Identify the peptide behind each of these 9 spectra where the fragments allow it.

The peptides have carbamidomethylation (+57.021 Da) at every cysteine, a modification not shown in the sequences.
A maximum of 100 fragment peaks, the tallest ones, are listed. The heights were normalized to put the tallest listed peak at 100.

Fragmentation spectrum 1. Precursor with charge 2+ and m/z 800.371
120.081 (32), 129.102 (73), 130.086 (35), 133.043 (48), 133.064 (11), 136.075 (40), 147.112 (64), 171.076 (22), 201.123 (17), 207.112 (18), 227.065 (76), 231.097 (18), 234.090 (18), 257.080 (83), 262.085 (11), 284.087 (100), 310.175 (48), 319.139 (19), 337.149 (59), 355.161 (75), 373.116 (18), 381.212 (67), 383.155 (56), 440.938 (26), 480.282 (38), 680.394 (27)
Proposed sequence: EN[Ammonia-loss]GVCTEFSLVAYK
Confidence: more likely than not
Measured neutral mass: 1598.727 Da
Peak labels: b3 284.087 | b2 227.065 | a4 355.161 | y1-H2O 129.102 | y3 381.212 | y1 147.112 | b4 383.155 | imm. C(cam) 133.043 | y2 310.175 | imm. Y 136.075 | y4 480.282 | y1-NH3 130.086 | imm. F 120.081 | y6 680.394 | int TE 231.097 | int CT-CO 234.090 | int SL 201.123 | int CT 262.085

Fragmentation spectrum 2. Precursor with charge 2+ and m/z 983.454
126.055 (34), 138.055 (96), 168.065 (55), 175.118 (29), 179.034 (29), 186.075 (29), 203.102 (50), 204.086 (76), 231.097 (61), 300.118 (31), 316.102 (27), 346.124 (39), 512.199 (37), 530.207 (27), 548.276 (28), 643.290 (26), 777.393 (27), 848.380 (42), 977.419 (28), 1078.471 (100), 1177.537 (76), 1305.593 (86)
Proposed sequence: TEDTTIQVTENGESSQAR
Confidence: almost certain
Modified residues: none
Elemental formula: C77H128N24O36
Intensity explained: 57%
Measured neutral mass: 1964.893 Da
Residues whose order the peaks leave open: T1-E2, T4-I6, N11-E13, S14-A17
Peak labels: y10 1078.471 | y12 1305.593 | y11 1177.537 | b2 231.097 | a2 203.102 | y8 848.380 | b3 346.124 | y1 175.118 | y9 977.419 | y5 548.276 | b5-H2O 530.207 | b6-H2O 643.290

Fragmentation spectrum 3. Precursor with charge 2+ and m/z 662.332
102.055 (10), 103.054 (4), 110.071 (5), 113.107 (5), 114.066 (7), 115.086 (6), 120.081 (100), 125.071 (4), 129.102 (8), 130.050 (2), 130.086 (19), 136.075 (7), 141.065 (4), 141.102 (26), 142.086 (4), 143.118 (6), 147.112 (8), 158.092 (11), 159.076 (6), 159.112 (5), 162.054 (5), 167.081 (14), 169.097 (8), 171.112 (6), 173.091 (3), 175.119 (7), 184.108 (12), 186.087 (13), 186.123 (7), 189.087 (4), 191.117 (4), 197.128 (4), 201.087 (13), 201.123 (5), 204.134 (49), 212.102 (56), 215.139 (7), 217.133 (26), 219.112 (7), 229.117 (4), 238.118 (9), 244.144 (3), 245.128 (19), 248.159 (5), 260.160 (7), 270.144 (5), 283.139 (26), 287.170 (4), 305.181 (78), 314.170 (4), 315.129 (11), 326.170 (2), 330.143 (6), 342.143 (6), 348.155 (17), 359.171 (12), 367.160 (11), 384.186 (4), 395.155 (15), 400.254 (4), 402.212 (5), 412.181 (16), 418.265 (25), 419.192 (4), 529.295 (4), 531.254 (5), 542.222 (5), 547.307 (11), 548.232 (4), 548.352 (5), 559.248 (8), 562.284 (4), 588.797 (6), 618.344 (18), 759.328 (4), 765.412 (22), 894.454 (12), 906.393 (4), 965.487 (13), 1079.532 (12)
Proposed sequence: no reliable match
Measured neutral mass: 1322.649 Da

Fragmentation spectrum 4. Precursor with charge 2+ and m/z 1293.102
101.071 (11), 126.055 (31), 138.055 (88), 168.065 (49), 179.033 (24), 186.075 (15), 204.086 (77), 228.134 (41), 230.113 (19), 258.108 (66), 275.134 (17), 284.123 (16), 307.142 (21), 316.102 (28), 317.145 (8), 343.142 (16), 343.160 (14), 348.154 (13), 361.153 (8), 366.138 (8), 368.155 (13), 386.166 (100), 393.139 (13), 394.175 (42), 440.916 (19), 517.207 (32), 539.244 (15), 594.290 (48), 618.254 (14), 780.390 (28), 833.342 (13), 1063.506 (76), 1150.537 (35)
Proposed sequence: [Carbamyl]-DVQMTQSPSYLAASPGESVSISCK
Confidence: about even
Measured neutral mass: 2584.189 Da
Peak labels: b3 386.166 | y10 1063.506 | b2 258.108 | y5 594.290 | y3 394.175 | int VQ 228.134 | y11 1150.537 | b4 517.207 | y7 780.390 | y2 307.142 | a2 230.113 | int PGE 284.123 | int QMT-H2O 343.142 | b5 618.254 | b3-H2O 368.155 | int PSY 348.154 | b7 833.342 | imm. Q 101.071 | int TQS 317.145 | int QMT 361.153

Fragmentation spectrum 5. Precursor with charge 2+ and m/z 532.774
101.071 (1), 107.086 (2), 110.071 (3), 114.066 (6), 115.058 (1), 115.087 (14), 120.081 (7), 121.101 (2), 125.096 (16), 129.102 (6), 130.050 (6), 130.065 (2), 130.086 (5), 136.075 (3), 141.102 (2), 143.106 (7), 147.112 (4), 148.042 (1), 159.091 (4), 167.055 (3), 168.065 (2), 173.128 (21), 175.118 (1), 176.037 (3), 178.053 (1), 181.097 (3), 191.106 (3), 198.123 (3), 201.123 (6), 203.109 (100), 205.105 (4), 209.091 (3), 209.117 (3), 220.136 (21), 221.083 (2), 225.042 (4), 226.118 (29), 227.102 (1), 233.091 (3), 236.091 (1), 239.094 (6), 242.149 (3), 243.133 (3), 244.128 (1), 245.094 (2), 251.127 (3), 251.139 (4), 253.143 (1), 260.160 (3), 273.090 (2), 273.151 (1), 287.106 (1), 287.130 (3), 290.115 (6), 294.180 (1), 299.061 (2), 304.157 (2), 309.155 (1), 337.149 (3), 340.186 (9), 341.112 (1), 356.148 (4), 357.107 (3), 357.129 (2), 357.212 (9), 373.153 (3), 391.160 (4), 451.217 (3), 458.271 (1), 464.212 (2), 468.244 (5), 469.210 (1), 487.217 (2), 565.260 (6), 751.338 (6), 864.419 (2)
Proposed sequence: SLIWTN[Ammonia-loss]GYK
Confidence: about even
Measured neutral mass: 1063.533 Da
Peak labels: a2 173.128 | y5 565.260 | y6 751.338 | b2 201.123 | y1-H2O 129.102 | y1-NH3 130.086 | y1 147.112 | imm. W 159.091 | imm. Y 136.075 | y4 464.212 | y7 864.419

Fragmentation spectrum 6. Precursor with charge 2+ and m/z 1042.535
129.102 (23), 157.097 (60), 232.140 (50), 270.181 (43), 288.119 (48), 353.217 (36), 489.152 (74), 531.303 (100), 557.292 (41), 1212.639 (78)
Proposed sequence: [Carbamyl]-LITEGVDTPEGLAVDWIGR
Confidence: about even
Measured neutral mass: 2083.055 Da
Peak labels: y4 531.303 | y11 1212.639 | b1 157.097 | y2 232.140 | int TEG 288.119 | b2 270.181 | b5 557.292 | b3-H2O 353.217 | a1 129.102

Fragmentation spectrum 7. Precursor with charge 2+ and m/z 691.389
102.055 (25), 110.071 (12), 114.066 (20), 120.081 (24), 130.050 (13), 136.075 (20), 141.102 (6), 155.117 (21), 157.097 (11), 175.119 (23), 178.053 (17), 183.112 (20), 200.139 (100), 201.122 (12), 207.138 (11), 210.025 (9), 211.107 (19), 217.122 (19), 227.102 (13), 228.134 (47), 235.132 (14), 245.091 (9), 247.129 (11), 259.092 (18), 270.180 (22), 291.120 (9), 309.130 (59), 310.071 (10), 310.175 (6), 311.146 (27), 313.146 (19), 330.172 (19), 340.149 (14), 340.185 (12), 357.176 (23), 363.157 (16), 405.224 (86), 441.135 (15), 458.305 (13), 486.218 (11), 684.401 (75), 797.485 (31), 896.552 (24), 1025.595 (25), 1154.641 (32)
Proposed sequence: NLEEVLPELGIR
Confidence: almost certain
Modified residues: none
Elemental formula: C61H104N16O20
Intensity explained: 48%
Measured neutral mass: 1380.763 Da
Residues whose order the peaks leave open: N1-L2, P7-E8, L9-I11
Peak labels: a2 200.139 | y6 684.401 | b2 228.134 | y10 1154.641 | y7 797.485 | imm. E 102.055 | y9 1025.595 | y8 896.552 | y1 175.119 | b3 357.176 | b2-NH3 211.107 | int EE 259.092 | b3-NH3 340.149 | y4 458.305 | int PE 227.102 | int LPE 340.185 | b4 486.218

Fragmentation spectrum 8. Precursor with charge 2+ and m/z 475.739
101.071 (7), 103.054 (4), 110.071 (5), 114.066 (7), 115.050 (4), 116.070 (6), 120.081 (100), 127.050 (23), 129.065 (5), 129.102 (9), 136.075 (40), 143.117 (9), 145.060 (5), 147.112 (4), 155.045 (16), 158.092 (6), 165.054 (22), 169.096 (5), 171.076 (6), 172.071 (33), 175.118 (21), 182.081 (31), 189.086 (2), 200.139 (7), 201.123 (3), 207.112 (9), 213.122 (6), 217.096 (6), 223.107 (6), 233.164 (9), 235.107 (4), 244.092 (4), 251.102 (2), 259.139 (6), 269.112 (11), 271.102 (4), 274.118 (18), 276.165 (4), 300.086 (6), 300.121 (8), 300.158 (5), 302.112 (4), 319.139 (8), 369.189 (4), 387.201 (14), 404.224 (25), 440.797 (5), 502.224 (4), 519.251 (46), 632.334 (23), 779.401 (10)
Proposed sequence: GNFIDQTR
Confidence: almost certain
Modified residues: none
Elemental formula: C40H63N13O14
Intensity explained: 52%
Measured neutral mass: 949.463 Da
Residues whose order the peaks leave open: G1-N2
Peak labels: imm. F 120.081 | y4 519.251 | b2 172.071 | y3 404.224 | y5 632.334 | y1 175.118 | b2-NH3 155.045 | y3-NH3 387.201 | y6 779.401 | b3 319.139 | imm. Q 101.071 | y1-NH3 158.092 | y2-NH3 259.139 | y2 276.165 | int DQ 244.092 | y4-NH3 502.224 | b3-NH3 302.112

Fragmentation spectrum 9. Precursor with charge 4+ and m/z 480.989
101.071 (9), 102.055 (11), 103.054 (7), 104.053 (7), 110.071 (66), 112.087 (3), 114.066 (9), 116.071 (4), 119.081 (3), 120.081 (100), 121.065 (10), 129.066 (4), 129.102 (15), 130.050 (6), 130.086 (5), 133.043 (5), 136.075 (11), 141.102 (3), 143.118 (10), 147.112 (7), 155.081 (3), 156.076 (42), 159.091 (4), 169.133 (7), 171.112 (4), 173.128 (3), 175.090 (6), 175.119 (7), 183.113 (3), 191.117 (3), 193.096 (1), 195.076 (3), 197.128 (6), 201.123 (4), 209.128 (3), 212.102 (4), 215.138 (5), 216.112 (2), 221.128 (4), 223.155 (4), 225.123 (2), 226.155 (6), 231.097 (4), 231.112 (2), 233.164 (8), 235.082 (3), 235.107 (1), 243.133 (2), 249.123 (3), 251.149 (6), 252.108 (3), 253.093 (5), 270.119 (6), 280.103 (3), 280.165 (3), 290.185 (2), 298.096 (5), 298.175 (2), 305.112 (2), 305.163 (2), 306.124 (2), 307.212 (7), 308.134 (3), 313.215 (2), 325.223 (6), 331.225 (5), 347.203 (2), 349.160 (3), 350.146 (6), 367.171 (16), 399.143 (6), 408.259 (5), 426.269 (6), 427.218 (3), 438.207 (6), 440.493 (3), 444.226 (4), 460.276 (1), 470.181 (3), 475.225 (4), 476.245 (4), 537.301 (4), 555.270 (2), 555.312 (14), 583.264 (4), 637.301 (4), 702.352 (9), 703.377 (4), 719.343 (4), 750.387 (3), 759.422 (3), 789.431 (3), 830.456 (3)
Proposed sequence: KPVTEFATCHLAQAPNH
Confidence: almost certain
Modified residues: only the fixed ones
Elemental formula: C84H129N25O25S
Intensity explained: 63%
Measured neutral mass: 1919.927 Da
Residues whose order the peaks leave open: K1-P2, F6-C9, A12-Q13
Peak labels: imm. F 120.081 | imm. H 110.071 | y1 156.076 | y3 367.171 | b5 555.312 | imm. E 102.055 | imm. Q 101.071 | int PV-CO 169.133 | b3-H2O 307.212 | y2 270.119 | int HL 251.149 | y3-NH3 350.146 | int PV 197.128 | y4 438.207 | b3 325.223 | b2 226.155 | b4 426.269 | int TCH 399.143 | imm. C(cam) 133.043 | b4-H2O 408.259 | int CH 298.096 | y2-NH3 253.093 | y8^2 444.226 | int VT 201.123 | int PN 212.102 | int HL-CO 223.155 | b5-H2O 537.301 | int TE 231.097 | y6 637.301 | y3-H2O 349.160 | y7 750.387 | int VT-CO 173.128 | int PVTE 427.218 | int PVT-H2O 280.165 | y2-H2O 252.108 | int ATCH 470.181 | b2-NH3 209.128 | int VT-H2O 183.113 | int PVT 298.175

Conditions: Sample source (organism): Rattus norvegicus. Protease: trypsin.